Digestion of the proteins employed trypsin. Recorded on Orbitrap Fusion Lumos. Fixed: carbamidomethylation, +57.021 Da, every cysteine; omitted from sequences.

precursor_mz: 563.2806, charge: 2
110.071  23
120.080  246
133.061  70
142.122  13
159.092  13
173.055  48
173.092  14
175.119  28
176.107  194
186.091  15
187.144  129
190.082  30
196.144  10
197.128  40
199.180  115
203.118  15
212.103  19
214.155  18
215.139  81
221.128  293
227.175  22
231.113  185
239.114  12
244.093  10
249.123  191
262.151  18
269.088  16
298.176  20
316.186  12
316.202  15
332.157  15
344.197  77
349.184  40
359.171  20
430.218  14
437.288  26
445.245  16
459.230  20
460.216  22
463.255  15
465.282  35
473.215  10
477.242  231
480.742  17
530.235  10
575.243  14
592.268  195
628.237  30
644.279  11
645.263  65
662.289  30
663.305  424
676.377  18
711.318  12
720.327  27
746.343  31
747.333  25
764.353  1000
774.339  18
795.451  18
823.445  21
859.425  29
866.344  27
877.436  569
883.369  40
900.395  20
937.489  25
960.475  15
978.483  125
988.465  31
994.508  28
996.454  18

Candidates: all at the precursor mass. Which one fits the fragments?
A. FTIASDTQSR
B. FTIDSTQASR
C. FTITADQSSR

Which one? C, FTITADQSSR. A count of matched b and y ions gives 6 for A, 7 for B and 12 for C.

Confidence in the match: very high, 99%
Fragment annotation:
120.080,imm(F)
173.092,internal TA
175.119,y1
187.144,internal TI-CO
197.128,internal TI-H2O
215.139,internal TI
221.128,a2
231.113,b2-H2O
244.093,internal DQ
249.123,b2
262.151,y2
298.176,internal TIT-H2O
316.186,internal TIT
332.157,y6^2
344.197,b3-H2O
349.184,y3
430.218,y8-H2O^2
445.245,b4-H2O
459.230,y4-H2O
460.216,y4-NH3
463.255,b4
477.242,y4
480.742,y9-H2O^2
575.243,y5-NH3
592.268,y5
663.305,y6
746.343,y7-H2O
747.333,y7-NH3
764.353,y7
859.425,y8-H2O
877.436,y8
960.475,y9-H2O
978.483,y9